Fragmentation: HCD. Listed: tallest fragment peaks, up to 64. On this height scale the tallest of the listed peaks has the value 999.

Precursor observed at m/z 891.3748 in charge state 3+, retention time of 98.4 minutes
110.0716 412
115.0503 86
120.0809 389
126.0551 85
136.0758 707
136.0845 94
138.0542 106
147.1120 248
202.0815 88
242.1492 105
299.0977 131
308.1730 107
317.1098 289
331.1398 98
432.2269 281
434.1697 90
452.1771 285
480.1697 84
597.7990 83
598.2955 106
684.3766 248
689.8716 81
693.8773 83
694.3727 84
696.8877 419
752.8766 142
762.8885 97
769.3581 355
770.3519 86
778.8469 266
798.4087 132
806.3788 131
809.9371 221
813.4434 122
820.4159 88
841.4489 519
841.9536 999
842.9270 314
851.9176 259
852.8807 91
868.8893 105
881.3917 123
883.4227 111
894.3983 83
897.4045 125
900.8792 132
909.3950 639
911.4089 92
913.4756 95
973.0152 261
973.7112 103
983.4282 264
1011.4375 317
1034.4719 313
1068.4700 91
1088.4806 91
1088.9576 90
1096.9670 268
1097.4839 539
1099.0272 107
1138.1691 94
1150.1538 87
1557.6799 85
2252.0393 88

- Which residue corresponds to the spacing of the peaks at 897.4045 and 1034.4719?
  It works out to 137.0674, which fits histidine (H) (residue mass 137.0589).

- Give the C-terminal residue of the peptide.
  K, lysine.

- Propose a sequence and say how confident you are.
  GGSDYGNGFGGFGSYSQHQSSYGPMK (prob. 99%)

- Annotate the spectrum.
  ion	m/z
immonium Y	136.0758
y(17)^2	909.3950
immonium H	110.0716
immonium F	120.0809
y(7)	769.3581
y(19)^2	1011.4375
y(9)	1034.4719
b(4)	317.1098
a(5)	452.1771
y(4)	432.2269
y(21)^2	1096.9670
y(14)^2	778.8469
y(1)	147.1120
y(17)-17^2	900.8792
b(4)-18	299.0977
y(8)	897.4045
y(20)^2	1068.4700
y(21)-17^2	1088.4806
b(3)	202.0815
b(2)	115.0503
b(5)	480.1697